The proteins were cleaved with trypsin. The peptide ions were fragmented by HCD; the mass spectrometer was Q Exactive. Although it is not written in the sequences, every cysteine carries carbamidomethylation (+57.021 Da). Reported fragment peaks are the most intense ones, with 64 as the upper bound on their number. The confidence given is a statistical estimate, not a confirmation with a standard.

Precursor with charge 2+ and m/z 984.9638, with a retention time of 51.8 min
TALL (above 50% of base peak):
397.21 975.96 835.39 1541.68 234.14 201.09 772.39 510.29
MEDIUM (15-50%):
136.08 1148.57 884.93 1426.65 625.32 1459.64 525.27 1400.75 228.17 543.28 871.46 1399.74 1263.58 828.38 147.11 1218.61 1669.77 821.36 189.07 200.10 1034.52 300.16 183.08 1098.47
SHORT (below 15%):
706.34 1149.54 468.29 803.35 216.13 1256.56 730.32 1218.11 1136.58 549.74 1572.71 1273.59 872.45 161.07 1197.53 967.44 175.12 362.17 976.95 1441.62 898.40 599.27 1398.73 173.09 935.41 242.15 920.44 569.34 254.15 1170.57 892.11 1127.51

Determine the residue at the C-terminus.
Lysine (K)

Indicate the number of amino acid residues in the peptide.
16 amino acid residues.

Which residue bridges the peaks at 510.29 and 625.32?
The spacing of 115.03 matches aspartate (D), whose residue mass is 115.03.

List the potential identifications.
EAVKDYDNYVFDIYSK
Probability: 0.99
Other possibilities: none close

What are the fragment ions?
y1 147.11; y2 234.14; y3 397.21; y4 510.29; y5 625.32; y6 772.39; y7 871.46; y8 1034.52; y9 1148.57; y10 1263.58; y11 1426.65; y12 1541.68; y13 1669.77; y13^2 835.39; y14^2 884.93; y15^2 920.44; b2 201.09; b3 300.16; b5 543.28; b6 706.34; b7 821.36; b8 935.41; b9 1098.47; b9^2 549.74; b10^2 599.27; b12 1459.64; b12^2 730.32; b13 1572.71; y2-H2O 216.13; b2-H2O 183.08; b5-H2O 525.27; b7-H2O 803.35; b12-H2O 1441.62; a2 173.09; p-H2O^2 975.96; int VK 228.17; int VFD 362.17; imm Y 136.08

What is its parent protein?
non-specific serine/threonine protein kinase (PSYICH_LOCUS4557, A0A9P0CR31), residues 7912 to 7927.